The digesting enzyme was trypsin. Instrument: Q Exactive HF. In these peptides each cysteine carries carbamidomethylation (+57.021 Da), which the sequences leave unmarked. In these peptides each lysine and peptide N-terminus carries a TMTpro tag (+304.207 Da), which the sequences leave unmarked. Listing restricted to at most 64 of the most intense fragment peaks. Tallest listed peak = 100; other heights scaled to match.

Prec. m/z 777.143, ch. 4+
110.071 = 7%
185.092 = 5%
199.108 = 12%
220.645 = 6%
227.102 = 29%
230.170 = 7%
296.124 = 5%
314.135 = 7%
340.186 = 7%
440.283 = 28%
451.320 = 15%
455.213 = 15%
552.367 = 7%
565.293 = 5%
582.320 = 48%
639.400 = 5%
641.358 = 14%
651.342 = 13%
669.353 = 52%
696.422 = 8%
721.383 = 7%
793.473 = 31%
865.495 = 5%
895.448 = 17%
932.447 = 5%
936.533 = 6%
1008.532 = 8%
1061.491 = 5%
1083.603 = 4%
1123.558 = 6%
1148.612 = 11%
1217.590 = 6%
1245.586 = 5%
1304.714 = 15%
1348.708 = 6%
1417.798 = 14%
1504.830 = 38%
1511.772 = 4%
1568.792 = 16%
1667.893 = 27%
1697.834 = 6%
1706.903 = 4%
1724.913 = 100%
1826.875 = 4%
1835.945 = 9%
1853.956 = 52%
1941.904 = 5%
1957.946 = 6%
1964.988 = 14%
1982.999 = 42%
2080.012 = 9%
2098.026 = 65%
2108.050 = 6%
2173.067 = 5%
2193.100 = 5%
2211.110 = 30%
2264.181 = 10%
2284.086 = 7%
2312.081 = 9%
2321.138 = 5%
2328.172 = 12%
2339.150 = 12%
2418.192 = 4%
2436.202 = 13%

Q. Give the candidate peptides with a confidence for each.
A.
* YNSPELDEEGYSIRPEEPGSTK | 0.99

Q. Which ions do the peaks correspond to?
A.
ion	m/z
y1	451.320
y2	552.367
y3	639.400
y4	696.422
y5	793.473
y8	1148.612
y9	1304.714
y10	1417.798
y11	1504.830
y12	1667.893
y13	1724.913
y14	1853.956
y15	1982.999
y16	2098.026
y17	2211.110
b2	582.320
b3	669.353
b5	895.448
b6	1008.532
b7	1123.558
b14	1957.946
y13-18	1706.903
y14-18	1835.945
y15-18	1964.988
y16-18	2080.012
y17-18	2193.100
b2-17	565.293
b3-18	651.342
a1	440.283
a3	641.358
internal-SP	185.092
internal-PE-28	199.108
internal-PE	227.102
internal-SPE-18	296.124
internal-SPE	314.135
internal-PEL	340.186
internal-PELD	455.213

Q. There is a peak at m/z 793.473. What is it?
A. m/z 793.473 corresponds to y5, i.e. the last 5 residues (PGSTK), charge 1+.

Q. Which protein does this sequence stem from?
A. SH3-containing GRB2-like protein 3-interacting protein 1 (Sgip1, P0DJJ3), residues 76 to 97.